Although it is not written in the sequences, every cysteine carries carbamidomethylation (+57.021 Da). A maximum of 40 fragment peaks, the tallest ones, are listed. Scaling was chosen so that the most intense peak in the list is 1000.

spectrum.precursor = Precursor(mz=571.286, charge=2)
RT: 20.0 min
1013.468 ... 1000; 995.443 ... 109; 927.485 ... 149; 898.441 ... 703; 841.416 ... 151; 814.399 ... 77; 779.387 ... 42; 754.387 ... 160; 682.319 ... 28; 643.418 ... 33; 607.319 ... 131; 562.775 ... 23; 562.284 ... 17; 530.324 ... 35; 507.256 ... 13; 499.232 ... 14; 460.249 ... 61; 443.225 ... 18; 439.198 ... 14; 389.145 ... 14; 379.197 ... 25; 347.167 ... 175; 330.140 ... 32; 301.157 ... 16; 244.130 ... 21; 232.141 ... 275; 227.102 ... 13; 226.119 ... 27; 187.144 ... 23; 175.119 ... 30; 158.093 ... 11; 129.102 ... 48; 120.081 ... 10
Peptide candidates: {"KDGSFFIN[+0.9840]GR": "confident"}
Modifications: deamidation on N8; Calculated mass: 1140.5564 Da; Matched intensity: 83%; Backbone bonds with an ion: 9 of 9; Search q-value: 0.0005; Observed mass: 1140.557 Da
Explained peaks: 120.081 [F immonium] | 158.093 [y1-NH3+] | 175.119 [y1+] | 226.119 [b2-H2O+] | 227.102 [b2-NH3+] | 232.141 [y2+] | 244.130 [b2+] | 330.140 [y3-NH3+] | 347.167 [y3+] | 439.198 [internal-GSFF] | 443.225 [y4-NH3+] | 460.249 [y4+] | 562.284 [precursor-H2O++] | 562.775 [precursor-NH3++] | 607.319 [y5+] | 682.319 [b6+] | 754.387 [y6+] | 841.416 [y7+] | 898.441 [y8+] | 1013.468 [y9+]

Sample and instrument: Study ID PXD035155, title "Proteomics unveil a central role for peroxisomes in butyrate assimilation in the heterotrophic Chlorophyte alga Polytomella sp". Source species: Polytomella sp. SAG 198.80. The peptides result from digestion with trypsin. For these measurements the instrument was Q Exactive HF.